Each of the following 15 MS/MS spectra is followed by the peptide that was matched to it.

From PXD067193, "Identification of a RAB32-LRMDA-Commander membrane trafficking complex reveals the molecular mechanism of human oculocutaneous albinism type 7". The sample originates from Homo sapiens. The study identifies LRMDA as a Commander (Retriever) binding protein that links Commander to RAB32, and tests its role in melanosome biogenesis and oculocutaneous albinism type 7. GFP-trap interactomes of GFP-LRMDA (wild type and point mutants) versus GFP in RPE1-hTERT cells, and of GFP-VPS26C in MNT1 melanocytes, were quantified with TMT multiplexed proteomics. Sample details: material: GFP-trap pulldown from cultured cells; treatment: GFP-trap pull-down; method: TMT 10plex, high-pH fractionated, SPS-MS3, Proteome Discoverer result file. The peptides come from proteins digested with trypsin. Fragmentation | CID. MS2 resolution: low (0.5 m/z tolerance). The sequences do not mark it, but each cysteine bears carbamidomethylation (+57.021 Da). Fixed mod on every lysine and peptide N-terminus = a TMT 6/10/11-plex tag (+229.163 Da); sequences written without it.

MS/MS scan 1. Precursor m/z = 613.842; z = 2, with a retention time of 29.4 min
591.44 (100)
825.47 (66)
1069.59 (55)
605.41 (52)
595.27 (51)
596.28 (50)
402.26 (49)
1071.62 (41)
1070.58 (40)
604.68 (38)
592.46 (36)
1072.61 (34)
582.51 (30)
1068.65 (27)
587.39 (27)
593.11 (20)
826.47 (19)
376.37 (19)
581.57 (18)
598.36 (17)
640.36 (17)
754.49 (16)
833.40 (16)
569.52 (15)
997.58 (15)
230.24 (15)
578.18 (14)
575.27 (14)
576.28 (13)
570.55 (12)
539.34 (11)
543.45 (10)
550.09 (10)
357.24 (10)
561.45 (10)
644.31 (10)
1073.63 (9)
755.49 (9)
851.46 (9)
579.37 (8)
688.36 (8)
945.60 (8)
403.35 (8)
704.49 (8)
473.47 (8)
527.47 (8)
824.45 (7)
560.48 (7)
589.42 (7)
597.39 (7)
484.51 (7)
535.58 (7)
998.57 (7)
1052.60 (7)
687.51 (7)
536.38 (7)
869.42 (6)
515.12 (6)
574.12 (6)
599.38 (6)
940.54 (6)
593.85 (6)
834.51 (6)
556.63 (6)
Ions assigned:
376.37 y1 +K
539.34 y2 +Y
640.36 y3 +T
754.49 y4 +N
825.47 y5 +A
940.54 y6 +D
402.26 b2 +GD
473.47 b3 +A
587.39 b4 +N
688.36 b5 +T
851.46 b6 +Y
833.40 b6-18
604.68 precursor-18^2+
403.35 b2 13C
755.49 y4 13C
826.47 y5 13C
Proposed sequence: GDANTYK
How sure: 0.99
Matched intensity: 27%; Protein: Kelch repeat and BTB domain-containing protein 4 (KBTBD4, Q9NVX7); Stretches of unproven order: none

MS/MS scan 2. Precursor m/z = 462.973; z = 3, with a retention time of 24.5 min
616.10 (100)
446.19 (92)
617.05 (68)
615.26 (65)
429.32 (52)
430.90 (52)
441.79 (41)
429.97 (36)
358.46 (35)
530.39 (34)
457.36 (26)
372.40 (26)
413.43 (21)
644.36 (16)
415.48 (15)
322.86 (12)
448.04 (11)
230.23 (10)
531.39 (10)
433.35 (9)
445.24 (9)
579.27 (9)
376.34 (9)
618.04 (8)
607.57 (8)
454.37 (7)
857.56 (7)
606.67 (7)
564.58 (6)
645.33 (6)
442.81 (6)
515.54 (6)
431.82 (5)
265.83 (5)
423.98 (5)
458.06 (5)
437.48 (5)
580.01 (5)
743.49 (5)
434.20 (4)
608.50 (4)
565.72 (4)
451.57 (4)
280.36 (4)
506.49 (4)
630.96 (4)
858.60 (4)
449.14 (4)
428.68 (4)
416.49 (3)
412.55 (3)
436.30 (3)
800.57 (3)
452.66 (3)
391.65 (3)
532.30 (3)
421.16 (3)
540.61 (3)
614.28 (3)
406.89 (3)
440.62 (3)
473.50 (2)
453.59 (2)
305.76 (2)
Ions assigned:
376.34 y1 +K
433.35 y2 +G
530.39 y3 +P
800.57 y6 +GVN
857.56 b4
429.32 b4^2+
506.49 b6^2+ +PG
322.86 y4^2+ or b2^2+
372.40 y5^2+ or b3^2+
644.36 y4 or b2
457.36 precursor-18^3+
531.39 y3 13C
858.60 b4 13C
Proposed sequence: KGVNPGK
How sure: 0.99
Matched intensity: 23%; Protein: Uveal autoantigen with coiled-coil domains and ankyrin repeats (UACA, Q9BZF9); Stretches of unproven order: G2-N4

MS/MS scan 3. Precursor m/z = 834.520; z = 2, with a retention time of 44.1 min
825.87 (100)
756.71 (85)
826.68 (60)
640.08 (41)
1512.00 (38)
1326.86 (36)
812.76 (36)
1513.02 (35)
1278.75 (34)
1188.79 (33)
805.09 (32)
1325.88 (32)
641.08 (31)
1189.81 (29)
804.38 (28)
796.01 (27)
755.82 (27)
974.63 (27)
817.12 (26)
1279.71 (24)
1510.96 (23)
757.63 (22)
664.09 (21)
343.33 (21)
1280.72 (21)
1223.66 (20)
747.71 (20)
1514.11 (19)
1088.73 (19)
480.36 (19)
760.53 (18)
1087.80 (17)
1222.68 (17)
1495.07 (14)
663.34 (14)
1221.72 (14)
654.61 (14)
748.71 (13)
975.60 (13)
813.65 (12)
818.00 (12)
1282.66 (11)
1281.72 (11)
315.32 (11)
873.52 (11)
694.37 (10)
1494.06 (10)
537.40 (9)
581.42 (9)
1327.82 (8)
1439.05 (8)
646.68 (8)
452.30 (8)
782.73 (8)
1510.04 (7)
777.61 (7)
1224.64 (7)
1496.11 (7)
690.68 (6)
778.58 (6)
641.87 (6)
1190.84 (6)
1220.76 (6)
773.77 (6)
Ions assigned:
646.68 y3 +KNR
760.53 y4 +N
873.52 y5 +L
974.63 y6 +T
1087.80 y7 +L
1188.79 y8 +T
1325.88 y9 +H
343.33 b1 +L
480.36 b2 +H
581.42 b3 +T
694.37 b4 +L
690.68 b8^2+
1494.06 b9 +N
747.71 b9^2+
654.61 y9-18^2+
777.61 b5-18
315.32 a1
452.30 a2
825.87 precursor-18^2+
975.60 y6 13C
1189.81 y8 13C
Proposed sequence: LHTLTLNKNR
How sure: 0.99
Matched intensity: 32%; Protein: Leucine-rich melanocyte differentiation-associated protein (LRMDA, Q9H2I8); Stretches of unproven order: none

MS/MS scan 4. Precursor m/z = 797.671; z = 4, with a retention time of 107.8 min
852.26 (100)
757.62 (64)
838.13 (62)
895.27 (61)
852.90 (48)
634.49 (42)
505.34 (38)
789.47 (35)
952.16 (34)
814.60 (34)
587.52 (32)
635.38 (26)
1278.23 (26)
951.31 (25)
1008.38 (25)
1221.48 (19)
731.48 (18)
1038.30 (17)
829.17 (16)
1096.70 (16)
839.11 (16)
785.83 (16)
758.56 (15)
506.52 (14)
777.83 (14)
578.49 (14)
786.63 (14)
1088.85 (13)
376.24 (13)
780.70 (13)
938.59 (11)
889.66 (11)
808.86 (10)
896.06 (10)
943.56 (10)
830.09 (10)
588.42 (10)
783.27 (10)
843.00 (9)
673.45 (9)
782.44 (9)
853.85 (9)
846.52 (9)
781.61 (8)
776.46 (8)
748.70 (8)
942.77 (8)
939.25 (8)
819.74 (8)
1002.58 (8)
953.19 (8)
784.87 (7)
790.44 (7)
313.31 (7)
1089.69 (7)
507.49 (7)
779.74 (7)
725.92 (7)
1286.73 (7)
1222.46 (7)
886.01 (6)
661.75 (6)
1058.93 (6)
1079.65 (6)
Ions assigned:
376.24 y1 +K
505.34 y2 +E
634.49 y3 +E
838.13 y12^2+
951.31 y14^2+ +NI
1008.38 y15^2+ +L
1058.93 y16^2+ +T
587.52 b8^2+
1286.73 b9 +L
757.62 b11^2+ +NI
938.59 b14^2+ +SFQ
1002.58 b15^2+ +Q
1038.30 b16^2+ +A
1088.85 b17^2+ +T
1221.48 b19^2+ +HQ
829.17 y12-18^2+
1079.65 b17-18^2+
673.45 a4
506.52 y2 13C
Proposed sequence: QLTEEQNTLNISFQQATHQLEEK
How sure: 0.90
Matched intensity: 37%; Protein: Golgin subfamily A member 4 (GOLGA4, Q13439); Stretches of unproven order: Q1-N7, N10-I11, S12-Q14, H18-Q19

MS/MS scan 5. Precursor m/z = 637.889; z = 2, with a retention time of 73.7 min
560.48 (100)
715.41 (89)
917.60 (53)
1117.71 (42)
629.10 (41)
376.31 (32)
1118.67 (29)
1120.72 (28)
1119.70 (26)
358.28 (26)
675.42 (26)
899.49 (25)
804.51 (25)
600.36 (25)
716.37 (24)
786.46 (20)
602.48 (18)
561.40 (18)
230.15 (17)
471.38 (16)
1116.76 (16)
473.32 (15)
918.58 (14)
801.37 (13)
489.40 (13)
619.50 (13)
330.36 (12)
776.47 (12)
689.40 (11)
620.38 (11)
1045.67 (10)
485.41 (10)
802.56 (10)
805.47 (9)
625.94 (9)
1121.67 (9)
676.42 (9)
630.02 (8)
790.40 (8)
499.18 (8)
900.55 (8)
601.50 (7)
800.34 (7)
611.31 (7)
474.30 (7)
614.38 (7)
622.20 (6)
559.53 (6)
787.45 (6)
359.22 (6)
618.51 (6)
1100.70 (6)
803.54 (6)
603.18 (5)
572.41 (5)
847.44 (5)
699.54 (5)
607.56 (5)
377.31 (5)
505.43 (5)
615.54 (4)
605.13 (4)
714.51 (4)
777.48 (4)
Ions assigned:
376.31 y1 +K
489.40 y2 +L
560.48 y3 +A
675.42 y4 +D
804.51 y5 +E
917.60 y6 +L
358.28 b1 +Q
471.38 b2 +L
600.36 b3 +E
715.41 b4 +D
786.46 b5 +A
899.49 b6 +L
330.36 a1
572.41 a3
629.10 precursor-18^2+
377.31 y1 13C
561.40 y3 13C
601.50 b3 13C
676.42 y4 13C
716.37 b4 13C
805.47 y5 13C
918.58 y6 13C
Proposed sequence: QLEDALK
How sure: 0.99
Matched intensity: 57%; Protein: Uveal autoantigen with coiled-coil domains and ankyrin repeats (UACA, Q9BZF9); Stretches of unproven order: none

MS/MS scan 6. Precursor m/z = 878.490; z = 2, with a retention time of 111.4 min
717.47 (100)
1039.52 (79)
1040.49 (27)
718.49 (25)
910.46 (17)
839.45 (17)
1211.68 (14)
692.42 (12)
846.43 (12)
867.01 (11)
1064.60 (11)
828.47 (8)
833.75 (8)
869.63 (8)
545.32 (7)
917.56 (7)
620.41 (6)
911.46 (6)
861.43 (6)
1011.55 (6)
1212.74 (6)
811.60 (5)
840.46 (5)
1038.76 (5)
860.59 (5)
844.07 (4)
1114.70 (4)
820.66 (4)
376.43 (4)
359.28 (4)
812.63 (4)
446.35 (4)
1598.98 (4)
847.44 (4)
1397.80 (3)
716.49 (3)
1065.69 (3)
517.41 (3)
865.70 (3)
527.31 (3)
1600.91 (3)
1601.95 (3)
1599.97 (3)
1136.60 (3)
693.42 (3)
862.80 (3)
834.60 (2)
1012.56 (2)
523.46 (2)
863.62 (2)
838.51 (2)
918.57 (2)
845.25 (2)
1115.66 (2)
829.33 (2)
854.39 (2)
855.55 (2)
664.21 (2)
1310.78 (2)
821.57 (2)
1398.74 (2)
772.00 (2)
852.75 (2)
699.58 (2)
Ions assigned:
376.43 y1 +K
523.46 y2 +F
620.41 y3 +P
717.47 y4 +P
846.43 y5 +E
917.56 y6 +A
1064.60 y7 +F
1211.68 y8 +F
1310.78 y9 +V
1397.80 y10 +S
446.35 b2 +ES
545.32 b3 +V
692.42 b4 +F
839.45 b5 +F
910.46 b6 +A
1039.52 b7 +E
1136.60 b8 +P
828.47 y5-18
527.31 b3-18
517.41 a3
1011.55 a7
869.63 precursor-18^2+
693.42 b4 13C
718.49 y4 13C
829.33 y5-18 13C
840.46 b5 13C
847.44 y5 13C
911.46 b6 13C
918.57 y6 13C
1040.49 b7 13C
1065.69 y7 13C
1212.74 y8 13C
1398.74 y10 13C
Proposed sequence: ESVFFAEPPFK
How sure: 0.99
Matched intensity: 79%; Protein: Ankycorbin (RAI14, Q9P0K7); Stretches of unproven order: none

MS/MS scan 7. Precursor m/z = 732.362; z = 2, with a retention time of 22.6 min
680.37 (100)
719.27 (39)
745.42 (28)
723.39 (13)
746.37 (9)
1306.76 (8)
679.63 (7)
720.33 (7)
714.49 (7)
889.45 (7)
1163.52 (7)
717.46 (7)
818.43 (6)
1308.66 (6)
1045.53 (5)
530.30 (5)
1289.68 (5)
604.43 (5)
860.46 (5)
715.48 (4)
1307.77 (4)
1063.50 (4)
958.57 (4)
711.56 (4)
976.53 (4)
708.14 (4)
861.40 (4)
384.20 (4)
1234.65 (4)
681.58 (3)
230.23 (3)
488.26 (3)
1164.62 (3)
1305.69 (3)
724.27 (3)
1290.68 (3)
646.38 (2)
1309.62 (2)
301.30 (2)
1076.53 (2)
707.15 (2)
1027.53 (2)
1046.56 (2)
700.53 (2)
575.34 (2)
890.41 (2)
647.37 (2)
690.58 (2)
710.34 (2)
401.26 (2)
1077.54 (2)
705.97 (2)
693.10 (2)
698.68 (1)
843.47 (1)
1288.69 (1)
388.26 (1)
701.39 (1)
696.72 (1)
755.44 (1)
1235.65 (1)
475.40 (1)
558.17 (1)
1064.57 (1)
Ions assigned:
401.26 y3 +PER
488.26 y4 +S
575.34 y5 +S
646.38 y6 +A
745.42 y7 +V
860.46 y8 +D
1076.53 y10 +SE
1163.52 y11 +S
301.30 b1 +A
388.26 b2 +S
604.43 b4 +SE
719.27 b5 +D
818.43 b6 +V
889.45 b7 +A
976.53 b8 +S
1063.50 b9 +S
1289.68 b11 +PE
384.20 y3-17
958.57 b8-18
1045.53 b9-18
723.39 precursor-18^2+
720.33 b5 13C
746.37 y7 13C
890.41 b7 13C
1064.57 b9 13C
1077.54 y10 13C
1164.62 y11 13C
1290.68 b11 13C
Proposed sequence: ASSEDVASSPER
How sure: 0.99
Matched intensity: 46%; Protein: Leucine-rich melanocyte differentiation-associated protein (LRMDA, Q9H2I8); Stretches of unproven order: S3-E4, P10-E11

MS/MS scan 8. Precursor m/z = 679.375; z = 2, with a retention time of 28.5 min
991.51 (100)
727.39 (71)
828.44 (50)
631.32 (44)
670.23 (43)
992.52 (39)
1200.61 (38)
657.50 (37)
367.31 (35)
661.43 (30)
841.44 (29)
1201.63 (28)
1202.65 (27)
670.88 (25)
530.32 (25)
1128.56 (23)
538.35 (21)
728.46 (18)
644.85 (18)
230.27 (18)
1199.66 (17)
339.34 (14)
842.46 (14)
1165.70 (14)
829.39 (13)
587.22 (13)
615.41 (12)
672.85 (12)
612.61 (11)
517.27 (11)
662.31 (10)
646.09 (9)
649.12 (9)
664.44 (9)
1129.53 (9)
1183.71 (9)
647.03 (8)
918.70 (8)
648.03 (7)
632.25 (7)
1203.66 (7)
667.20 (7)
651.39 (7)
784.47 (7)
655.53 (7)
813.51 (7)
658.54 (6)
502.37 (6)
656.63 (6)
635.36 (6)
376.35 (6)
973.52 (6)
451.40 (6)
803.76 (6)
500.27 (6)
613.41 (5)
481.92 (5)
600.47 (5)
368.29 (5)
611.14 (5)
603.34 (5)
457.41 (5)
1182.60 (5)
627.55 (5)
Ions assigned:
517.27 y5
727.39 y7 +PL
828.44 y8 +T
991.51 y9 +Y
367.31 b1 +H
530.32 b2 +Y
631.32 b3 +T
841.44 b5 +PL
1183.71 b9
500.27 y5-17
973.52 y9-18
1165.70 b9-18
339.34 a1
502.37 a2
603.34 a3
813.51 a5
670.23 precursor-18^2+
368.29 b1 13C
632.25 b3 13C
829.39 y8 13C
842.46 b5 13C
992.52 y9 13C
Proposed sequence: HYTPLPSASR
How sure: 0.99
Matched intensity: 51%; Protein: Leucine-rich melanocyte differentiation-associated protein (LRMDA, Q9H2I8); Stretches of unproven order: P4-L5, P6-S9

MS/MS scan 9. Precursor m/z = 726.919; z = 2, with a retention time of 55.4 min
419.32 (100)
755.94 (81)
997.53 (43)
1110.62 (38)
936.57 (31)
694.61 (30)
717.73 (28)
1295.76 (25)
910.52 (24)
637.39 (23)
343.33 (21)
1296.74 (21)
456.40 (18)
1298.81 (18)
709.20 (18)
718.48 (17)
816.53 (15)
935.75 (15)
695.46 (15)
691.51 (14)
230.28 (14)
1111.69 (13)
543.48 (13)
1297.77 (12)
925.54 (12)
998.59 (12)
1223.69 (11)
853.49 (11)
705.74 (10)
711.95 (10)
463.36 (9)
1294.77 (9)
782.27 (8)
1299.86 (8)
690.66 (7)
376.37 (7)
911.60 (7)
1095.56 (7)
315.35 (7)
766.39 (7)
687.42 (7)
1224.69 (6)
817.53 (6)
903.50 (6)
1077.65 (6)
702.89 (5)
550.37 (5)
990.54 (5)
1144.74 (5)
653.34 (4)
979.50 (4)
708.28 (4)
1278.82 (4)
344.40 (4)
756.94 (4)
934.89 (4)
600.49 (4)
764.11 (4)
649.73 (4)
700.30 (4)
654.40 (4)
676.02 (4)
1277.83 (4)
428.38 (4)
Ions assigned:
376.37 y1 +K
463.36 y2 +S
550.37 y3 +S
637.39 y4 +S
766.39 y5 +E
853.49 y6 +S
910.52 y7 +G
997.53 y8 +S
1110.62 y9 +L
343.33 b1 +L
456.40 b2 +L
543.48 b3 +S
600.49 b4 +G
687.42 b5 +S
816.53 b6 +E
903.50 b7 +S
990.54 b8 +S
1077.65 b9 +S
979.50 y8-18
315.35 a1
428.38 a2
817.53 b6 13C
911.60 y7 13C
998.59 y8 13C
1111.69 y9 13C
Proposed sequence: LLSGSESSSK
How sure: 0.99
Matched intensity: 35%; Protein: Protein FAM133B (FAM133B, Q5BKY9); Stretches of unproven order: none

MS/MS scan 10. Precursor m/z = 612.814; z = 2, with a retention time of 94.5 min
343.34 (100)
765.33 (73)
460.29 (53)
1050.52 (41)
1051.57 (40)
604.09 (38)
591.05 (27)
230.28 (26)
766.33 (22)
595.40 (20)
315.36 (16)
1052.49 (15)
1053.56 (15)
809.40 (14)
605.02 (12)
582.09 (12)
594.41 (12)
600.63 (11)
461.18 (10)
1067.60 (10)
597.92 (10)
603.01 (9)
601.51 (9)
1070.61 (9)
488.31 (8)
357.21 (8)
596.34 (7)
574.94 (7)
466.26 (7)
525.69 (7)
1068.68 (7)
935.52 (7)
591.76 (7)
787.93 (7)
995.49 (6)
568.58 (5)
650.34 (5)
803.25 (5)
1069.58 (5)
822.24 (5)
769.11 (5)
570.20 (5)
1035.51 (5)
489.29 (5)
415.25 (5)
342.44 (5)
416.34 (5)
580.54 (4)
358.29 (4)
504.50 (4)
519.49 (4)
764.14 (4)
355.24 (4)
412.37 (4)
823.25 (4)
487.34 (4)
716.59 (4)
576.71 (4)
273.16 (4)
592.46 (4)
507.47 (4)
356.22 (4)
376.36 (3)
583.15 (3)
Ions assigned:
460.29 y4
809.40 y7 +SFD
650.34 b3 +WSF
765.33 b4 +D
935.52 b6 +GI
1050.52 b7 +D
273.16 y2-17
604.09 precursor-18^2+
461.18 y4 13C
766.33 b4 13C
Proposed sequence: WSFDGIDR
How sure: 0.98
Matched intensity: 33%; Stretches of unproven order: S2-F3, G5-I6

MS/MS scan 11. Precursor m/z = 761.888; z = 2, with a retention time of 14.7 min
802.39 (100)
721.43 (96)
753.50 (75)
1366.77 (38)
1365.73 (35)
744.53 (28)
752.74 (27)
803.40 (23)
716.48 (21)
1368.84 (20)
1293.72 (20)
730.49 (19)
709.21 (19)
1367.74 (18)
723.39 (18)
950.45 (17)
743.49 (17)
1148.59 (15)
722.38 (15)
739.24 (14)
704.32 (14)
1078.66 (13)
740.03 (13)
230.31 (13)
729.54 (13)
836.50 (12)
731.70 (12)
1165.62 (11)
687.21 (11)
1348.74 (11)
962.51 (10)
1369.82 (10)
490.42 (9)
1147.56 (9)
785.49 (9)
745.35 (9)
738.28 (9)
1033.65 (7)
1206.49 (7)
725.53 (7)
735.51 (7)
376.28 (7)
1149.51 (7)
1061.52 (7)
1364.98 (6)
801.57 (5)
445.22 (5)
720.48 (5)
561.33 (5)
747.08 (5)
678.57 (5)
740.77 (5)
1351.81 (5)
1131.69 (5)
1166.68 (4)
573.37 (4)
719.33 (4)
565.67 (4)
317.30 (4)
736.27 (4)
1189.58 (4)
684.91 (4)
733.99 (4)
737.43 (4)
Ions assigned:
376.28 y1 +K
490.42 y2 +N
561.33 y3 +A
721.43 y4 +C
836.50 y5 +D
950.45 y6 +N
1078.66 y7 +Q
1206.49 y8 +Q
317.30 b1 +S
445.22 b2 +Q
573.37 b3 +Q
687.21 b4 +N
802.39 b5 +D
962.51 b6 +C
1033.65 b7 +A
1147.56 b8 +N
704.32 y4-17
1061.52 y7-17
1189.58 y8-17
785.49 b5-17
752.74 precursor-18^2+
722.38 y4 13C
803.40 b5 13C
Proposed sequence: SQQNDCANK
How sure: 0.99
Matched intensity: 43%; Protein: Serine/threonine-protein kinase greatwall (MASTL, Q96GX5); Stretches of unproven order: none

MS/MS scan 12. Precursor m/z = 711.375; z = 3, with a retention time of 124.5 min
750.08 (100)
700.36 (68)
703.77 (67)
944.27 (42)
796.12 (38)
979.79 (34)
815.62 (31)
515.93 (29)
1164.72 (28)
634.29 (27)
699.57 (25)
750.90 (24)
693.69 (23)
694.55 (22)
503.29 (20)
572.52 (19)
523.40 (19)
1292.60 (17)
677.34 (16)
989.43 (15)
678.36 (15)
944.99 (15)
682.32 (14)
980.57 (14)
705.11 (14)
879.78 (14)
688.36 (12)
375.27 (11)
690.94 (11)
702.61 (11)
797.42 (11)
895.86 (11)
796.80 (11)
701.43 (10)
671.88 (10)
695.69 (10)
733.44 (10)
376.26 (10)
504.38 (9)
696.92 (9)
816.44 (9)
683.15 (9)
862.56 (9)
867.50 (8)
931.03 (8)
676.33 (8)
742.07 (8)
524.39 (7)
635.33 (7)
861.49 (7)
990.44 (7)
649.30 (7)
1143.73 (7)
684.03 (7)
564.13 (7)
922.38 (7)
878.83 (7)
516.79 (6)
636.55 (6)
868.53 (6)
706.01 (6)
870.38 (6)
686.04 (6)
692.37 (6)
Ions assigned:
375.27 y3 +EAR
503.29 y4 +Q
634.29 y5 +M
733.44 y6 +V
861.49 y7 +Q
989.43 y8 +Q
682.32 b5
867.50 b7 +AN
515.93 b8^2+ +Y
1143.73 b9 +L
572.52 b9^2+
700.36 b11^2+ +QQ
750.08 b12^2+ +V
815.62 b13^2+ +M
879.78 b14^2+ +Q
944.27 b15^2+ +E
979.79 b16^2+ +A
870.38 b14-18^2+
635.33 y5 13C
990.44 y8 13C
Proposed sequence: NAGPIANYLQQVMQEAR
How sure: 0.90
Matched intensity: 45%; Protein: Schlafen family member 5 (SLFN5, Q08AF3); Stretches of unproven order: N1-I5, A6-N7

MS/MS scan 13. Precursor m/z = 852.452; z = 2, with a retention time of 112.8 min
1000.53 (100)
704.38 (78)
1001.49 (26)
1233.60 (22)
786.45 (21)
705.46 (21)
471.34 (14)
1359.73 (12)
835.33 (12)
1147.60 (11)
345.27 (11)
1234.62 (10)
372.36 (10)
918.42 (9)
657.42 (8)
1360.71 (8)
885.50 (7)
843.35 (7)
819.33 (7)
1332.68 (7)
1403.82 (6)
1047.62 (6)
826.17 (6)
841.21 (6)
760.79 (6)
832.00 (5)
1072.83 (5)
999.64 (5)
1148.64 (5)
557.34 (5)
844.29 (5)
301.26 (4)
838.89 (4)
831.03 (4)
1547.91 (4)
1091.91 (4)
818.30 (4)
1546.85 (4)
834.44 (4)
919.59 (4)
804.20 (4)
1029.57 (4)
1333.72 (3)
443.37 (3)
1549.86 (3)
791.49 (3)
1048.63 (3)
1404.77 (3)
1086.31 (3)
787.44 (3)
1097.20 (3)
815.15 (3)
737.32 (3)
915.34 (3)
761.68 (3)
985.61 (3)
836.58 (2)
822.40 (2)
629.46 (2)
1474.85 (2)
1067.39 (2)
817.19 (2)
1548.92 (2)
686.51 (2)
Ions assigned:
345.27 y3 +VAR
557.34 y5 +PD
704.38 y6 +F
819.33 y7 +D
918.42 y8 +V
1047.62 y9 +E
1233.60 y10 +W
1332.68 y11 +V
1403.82 y12 +A
301.26 b1 +A
372.36 b2 +A
471.34 b3 +V
657.42 b4 +W
786.45 b5 +E
885.50 b6 +V
1000.53 b7 +D
1147.60 b8 +F
1359.73 b10 +PD
1029.57 y9-18
443.37 a3
629.46 a4
705.46 y6 13C
787.44 b5 13C
919.59 y8 13C
1001.49 b7 13C
1048.63 y9 13C
1148.64 b8 13C
1234.62 y10 13C
1333.72 y11 13C
1360.71 b10 13C
1404.77 y12 13C
Proposed sequence: AAVWEVDFPDVAR
How sure: 0.99
Matched intensity: 77%; Protein: tRNA wybutosine-synthesizing protein 4 (LCMT2, O60294); Stretches of unproven order: P9-D10, V11-R13

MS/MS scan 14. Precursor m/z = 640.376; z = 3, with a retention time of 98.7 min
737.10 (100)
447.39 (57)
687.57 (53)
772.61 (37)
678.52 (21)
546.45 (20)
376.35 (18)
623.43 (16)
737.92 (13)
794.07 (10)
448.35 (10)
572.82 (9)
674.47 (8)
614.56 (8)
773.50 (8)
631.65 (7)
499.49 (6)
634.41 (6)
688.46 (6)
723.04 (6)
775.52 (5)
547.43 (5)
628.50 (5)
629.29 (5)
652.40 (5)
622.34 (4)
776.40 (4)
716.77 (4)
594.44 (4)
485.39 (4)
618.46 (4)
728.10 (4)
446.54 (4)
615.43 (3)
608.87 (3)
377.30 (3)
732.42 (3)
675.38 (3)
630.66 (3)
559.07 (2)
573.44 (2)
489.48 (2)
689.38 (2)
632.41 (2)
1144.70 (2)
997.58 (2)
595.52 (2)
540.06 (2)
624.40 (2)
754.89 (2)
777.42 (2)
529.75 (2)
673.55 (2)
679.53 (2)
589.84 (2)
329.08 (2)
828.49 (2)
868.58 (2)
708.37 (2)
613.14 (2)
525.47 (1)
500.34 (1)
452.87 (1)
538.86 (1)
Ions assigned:
376.35 y1 +K
447.39 y2 +A
546.45 y3 +V
674.47 y4 +Q
775.52 y5 +T
868.58 b6
997.58 b7 +E
499.49 b7^2+
1144.70 b8 +F
572.82 b8^2+
623.43 b9^2+ +T
687.57 b10^2+ +Q
737.10 b11^2+ +V
772.61 b12^2+ +A
614.56 b9-18^2+
678.52 b10-18^2+
377.30 y1 13C
448.35 y2 13C
547.43 y3 13C
675.38 y4 13C
Proposed sequence: IHLFGAEFTQVAK
How sure: 0.99
Matched intensity: 71%; Protein: Rho GTPase-activating protein 29 (ARHGAP29, Q52LW3); Stretches of unproven order: I1-A6

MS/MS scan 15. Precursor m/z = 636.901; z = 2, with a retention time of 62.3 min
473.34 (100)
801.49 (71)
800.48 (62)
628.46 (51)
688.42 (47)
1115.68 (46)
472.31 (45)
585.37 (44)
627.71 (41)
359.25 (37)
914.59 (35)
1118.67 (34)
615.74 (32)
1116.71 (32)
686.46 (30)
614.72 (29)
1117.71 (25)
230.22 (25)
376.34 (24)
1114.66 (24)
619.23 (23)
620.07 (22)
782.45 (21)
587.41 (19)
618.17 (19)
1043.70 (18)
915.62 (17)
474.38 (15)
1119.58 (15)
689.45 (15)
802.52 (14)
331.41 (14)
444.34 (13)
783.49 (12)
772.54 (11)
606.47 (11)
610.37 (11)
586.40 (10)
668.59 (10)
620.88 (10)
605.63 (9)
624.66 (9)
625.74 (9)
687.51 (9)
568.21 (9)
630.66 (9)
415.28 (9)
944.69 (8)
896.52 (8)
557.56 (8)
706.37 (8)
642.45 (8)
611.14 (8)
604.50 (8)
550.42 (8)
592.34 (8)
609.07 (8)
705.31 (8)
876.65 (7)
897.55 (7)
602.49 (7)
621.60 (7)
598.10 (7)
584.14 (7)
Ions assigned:
376.34 y1 +K
473.34 y2 +P
587.41 y3 +N
688.42 y4 +T
801.49 y5 +L
914.59 y6 +I
359.25 b1 +E
472.31 b2 +I
585.37 b3 +L
686.46 b4 +T
800.48 b5 +N
782.45 b5-18
444.34 a2
772.54 a5
627.71 precursor-18^2+
474.38 y2 13C
586.40 b3 13C
687.51 b4 13C
689.45 y4 13C
802.52 y5 13C
915.62 y6 13C
Proposed sequence: EILTNPK
How sure: 0.99
Matched intensity: 51%; Stretches of unproven order: none